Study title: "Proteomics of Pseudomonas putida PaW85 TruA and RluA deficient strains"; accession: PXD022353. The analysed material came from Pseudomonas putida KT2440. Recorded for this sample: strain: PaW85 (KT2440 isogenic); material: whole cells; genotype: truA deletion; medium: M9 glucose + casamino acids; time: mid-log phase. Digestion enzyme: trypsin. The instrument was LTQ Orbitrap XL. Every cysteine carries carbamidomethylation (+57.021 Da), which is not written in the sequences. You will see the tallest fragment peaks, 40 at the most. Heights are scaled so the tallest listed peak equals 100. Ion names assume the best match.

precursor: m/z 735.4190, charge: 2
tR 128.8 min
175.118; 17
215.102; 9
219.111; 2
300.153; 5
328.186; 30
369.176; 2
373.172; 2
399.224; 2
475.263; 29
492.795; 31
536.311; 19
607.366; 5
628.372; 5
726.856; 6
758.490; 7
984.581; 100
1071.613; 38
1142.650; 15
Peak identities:
984.58  y9
1071.61  y10
492.80  y9^2
328.19  b3
536.31  y10^2
175.12  y1
1142.65  y11
215.10  b2
758.49  y7
628.37  y12^2
300.15  internal-DLA
399.22  b4
369.18  internal-PEAA
First choice: VDLASPEAASILKR, 90%
Modified residues: none | Calculated mass: 1468.8249 Da | Matched intensity: 86% | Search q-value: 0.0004 | Protein: Carbamoyl phosphate synthase large chain (carB, Q88DU6) | Residues: 413-426 | Protein's organism: Pseudomonas putida | Measured neutral mass: 1468.823 Da | Order not shown by the fragments: V1-D2, P6-E7, A8-K13